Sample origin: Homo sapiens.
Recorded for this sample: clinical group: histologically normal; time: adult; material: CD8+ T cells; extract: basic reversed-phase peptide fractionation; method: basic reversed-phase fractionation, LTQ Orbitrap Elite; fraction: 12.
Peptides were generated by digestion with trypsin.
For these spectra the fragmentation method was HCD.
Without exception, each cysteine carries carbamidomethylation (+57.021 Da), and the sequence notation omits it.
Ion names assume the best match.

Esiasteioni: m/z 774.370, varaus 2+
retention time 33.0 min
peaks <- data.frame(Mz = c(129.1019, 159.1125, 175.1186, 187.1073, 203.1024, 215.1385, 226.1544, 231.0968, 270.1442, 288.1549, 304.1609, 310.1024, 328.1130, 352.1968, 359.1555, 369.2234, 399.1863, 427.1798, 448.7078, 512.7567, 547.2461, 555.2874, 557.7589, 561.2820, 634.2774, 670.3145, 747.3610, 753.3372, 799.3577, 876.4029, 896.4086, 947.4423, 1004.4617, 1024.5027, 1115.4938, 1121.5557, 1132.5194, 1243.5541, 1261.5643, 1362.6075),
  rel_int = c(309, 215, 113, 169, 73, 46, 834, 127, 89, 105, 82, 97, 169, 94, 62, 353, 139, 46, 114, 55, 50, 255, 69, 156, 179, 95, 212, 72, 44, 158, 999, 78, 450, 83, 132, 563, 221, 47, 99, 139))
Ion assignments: y8+ = 896.4086, internal-PK = 226.1544, y10+ = 1121.5557, y3+ = 369.2234, y5+ = 555.2874, b3+ = 328.1130, y10++ = 561.2820, a4+ = 399.1863, y8++ = 448.7078, y1+ = 175.1186, b3-H2O+ = 310.1024, y6+ = 670.3145, y3-NH3+ = 352.1968, y9+ = 1024.5027, y9++ = 512.7567, b4+ = 427.1798, y7+ = 799.3577
Potential peptides:
* (pyro)-QSEVPKPEDGEPPR (prob. 0.99)
Source protein: Protein PRRC2C (PRRC2C, Q9Y520)
Species: Homo sapiens
Measured neutral mass: 1546.725 Da